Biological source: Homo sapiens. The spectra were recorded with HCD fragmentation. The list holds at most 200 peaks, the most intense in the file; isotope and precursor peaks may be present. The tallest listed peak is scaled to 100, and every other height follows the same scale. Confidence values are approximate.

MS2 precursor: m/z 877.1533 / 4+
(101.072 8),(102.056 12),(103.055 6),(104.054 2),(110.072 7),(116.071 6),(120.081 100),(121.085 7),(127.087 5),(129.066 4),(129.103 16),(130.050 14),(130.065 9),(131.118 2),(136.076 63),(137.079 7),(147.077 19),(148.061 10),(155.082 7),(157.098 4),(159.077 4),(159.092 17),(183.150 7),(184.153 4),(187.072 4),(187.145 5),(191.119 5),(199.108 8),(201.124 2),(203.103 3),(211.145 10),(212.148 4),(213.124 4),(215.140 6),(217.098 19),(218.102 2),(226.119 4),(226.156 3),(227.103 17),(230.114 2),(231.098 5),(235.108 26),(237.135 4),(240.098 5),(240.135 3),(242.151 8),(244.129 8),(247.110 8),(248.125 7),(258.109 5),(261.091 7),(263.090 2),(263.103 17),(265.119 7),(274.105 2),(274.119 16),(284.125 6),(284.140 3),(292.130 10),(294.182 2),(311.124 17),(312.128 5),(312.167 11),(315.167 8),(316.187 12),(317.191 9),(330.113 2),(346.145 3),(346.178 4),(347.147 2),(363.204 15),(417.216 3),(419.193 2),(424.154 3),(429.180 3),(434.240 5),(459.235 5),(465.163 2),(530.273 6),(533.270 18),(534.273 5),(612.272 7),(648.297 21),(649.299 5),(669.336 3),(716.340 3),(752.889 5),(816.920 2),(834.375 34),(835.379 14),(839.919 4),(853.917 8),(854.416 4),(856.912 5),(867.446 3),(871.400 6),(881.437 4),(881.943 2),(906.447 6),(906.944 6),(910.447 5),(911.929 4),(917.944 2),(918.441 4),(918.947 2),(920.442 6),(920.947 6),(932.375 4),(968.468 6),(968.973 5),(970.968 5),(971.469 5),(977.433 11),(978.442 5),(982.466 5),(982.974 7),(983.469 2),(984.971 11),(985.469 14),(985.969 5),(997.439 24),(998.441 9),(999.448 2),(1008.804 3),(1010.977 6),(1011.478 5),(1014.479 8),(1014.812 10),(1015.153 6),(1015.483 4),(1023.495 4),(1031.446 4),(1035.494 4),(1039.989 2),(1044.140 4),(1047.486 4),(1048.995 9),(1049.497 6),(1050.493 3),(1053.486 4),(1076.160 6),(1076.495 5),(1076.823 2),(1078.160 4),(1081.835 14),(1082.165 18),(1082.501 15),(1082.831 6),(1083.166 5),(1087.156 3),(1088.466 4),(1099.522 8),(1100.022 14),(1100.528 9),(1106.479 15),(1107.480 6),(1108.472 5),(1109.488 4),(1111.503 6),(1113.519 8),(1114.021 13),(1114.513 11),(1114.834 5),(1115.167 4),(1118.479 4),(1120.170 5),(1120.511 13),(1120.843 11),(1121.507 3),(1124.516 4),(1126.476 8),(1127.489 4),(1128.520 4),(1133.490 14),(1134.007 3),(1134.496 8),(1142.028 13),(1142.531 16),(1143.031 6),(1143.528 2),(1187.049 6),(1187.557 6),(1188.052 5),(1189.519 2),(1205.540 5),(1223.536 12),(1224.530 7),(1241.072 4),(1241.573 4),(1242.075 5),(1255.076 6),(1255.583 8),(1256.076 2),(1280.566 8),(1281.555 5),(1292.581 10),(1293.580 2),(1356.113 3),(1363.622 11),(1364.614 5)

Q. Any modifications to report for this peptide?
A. The answer is no.

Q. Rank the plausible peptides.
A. FDSDAASPRGEPRAPWVEQEGPEYWDRETQ
ID confidence: secure

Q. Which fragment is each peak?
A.
147.077 y1
248.125 y2
533.270 y4
648.297 y5
834.375 y6
997.439 y7
1126.476 y8
1223.536 y9
612.272 y9^2
1280.566 y10
1187.049 y19^2
1014.479 y26^3
1081.835 y28^3
1120.170 y29^3
263.103 b2
465.163 b4
1133.490 b11
920.442 b17^2
984.971 b18^2
1048.995 b19^2
1113.519 b20^2
1142.028 b21^2
1255.076 b23^2
1120.511 b29^3
129.066 y1-H2O
130.050 y1-NH3
230.114 y2-H2O
231.098 y2-NH3
911.929 b17-NH3^2
1039.989 b19-H2O^2
235.108 a2
127.087 internal-GP-CO
155.082 internal-GP
159.077 internal-AS
187.072 internal-DA
199.108 internal-EP-CO
227.103 internal-EP
240.098 internal-EQ-H2O
258.109 internal-EQ
274.105 internal-SDA
284.125 internal-GEP
284.140 internal-PW
101.072 immonium Q
102.056 immonium E
120.081 immonium F
136.076 immonium Y
159.092 immonium W
121.085 immonium F+i
137.079 immonium Y+i
534.273 y4+i
649.299 y5+i
835.379 y6+i
920.947 b17^2+i
985.469 b18^2+i
985.969 b18^2+2i
998.441 y7+i
999.448 y7+2i
1014.812 y26^3+i
1015.153 y26^3+2i
1015.483 y26^3+3i
1049.497 b19^2+i
1082.165 y28^3+i
1082.501 y28^3+2i
1082.831 y28^3+3i
1114.021 b20^2+i
1114.513 b20^2+2i
1120.843 b29^3+i
1127.489 y8+i
1134.496 b11+i
1142.531 b21^2+i
1143.031 b21^2+2i
1143.528 b21^2+3i
1187.557 y19^2+i
1188.052 y19^2+2i
1224.530 y9+i
1255.583 b23^2+i
1256.076 b23^2+2i